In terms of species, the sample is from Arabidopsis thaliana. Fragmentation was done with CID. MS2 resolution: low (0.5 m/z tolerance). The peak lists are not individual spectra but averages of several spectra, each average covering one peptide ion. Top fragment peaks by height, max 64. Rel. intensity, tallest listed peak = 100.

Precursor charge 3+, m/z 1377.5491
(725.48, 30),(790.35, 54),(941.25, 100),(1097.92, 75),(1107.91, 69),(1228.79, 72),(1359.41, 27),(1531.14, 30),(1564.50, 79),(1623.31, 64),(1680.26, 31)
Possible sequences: {"[Dimethyl]-GMDVDEDDS[Phospho]DDDEEEDSEDEEEEETPK[Dimethyl]K[Dimethyl]PEPINK[Dimethyl]": "25%", "[Dimethyl]-GMDVDEDDSDDDEEEDS[Phospho]EDEEEEETPK[Dimethyl]K[Dimethyl]PEPINK[Dimethyl]": "20%", "[Dimethyl]-GMDVDEDDSDDDEEEDSEDEEEEET[Phospho]PK[Dimethyl]K[Dimethyl]PEPINK[Dimethyl]": "15%"}
The site of the modification is ambiguous.
Identified fragments for the first candidate: 725.48: y6 | 941.25: y15(2+) | 1228.79: y20(2+) | 790.35: b7